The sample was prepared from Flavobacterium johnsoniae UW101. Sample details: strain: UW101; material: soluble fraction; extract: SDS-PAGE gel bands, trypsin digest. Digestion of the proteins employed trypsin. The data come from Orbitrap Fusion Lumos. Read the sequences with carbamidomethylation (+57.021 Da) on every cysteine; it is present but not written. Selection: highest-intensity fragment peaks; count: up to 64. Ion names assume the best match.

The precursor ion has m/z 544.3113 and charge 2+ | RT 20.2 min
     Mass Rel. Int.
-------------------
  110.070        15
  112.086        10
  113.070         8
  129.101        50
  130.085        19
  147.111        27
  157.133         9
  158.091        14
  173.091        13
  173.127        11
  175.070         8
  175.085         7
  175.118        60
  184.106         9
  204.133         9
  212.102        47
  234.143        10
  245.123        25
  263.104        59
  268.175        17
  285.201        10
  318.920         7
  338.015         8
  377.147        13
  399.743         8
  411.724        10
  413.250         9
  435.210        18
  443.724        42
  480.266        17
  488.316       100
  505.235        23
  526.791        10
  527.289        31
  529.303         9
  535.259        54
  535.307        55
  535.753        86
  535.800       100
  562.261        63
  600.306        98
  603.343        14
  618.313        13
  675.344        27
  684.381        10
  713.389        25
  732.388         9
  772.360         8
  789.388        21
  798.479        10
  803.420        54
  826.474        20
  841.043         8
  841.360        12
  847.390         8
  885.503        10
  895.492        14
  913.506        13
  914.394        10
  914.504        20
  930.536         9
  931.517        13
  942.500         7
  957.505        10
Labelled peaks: 175.118 y(1), 488.316 y(4), 603.343 y(5), 732.388 y(6), 803.420 y(7), 480.266 y(8)^2, 285.201 b(2), 600.306 b(5), 713.389 b(6), 826.474 b(7), 913.506 b(8), 158.091 y(1)-NH3, 245.123 y(2)-NH3, 942.500 y(8)-NH3, 268.175 b(2)-NH3, 895.492 b(8)-H2O, 798.479 a(7), 535.307 precursor-H2O^2, 535.800 precursor-NH3^2, 112.086 imm R-NH3
Shortlist:
  KRAEDLISR (prob. 99%)
Mods: none | Formula: C45H82N16O15 | Error: -6.0 ppm | Bonds covered: 8 of 8 | Protein: Candidate beta-xylosidase Glycoside hydrolase family 3 (Fjoh_3874, A5FD30) | Order not shown by the fragments: none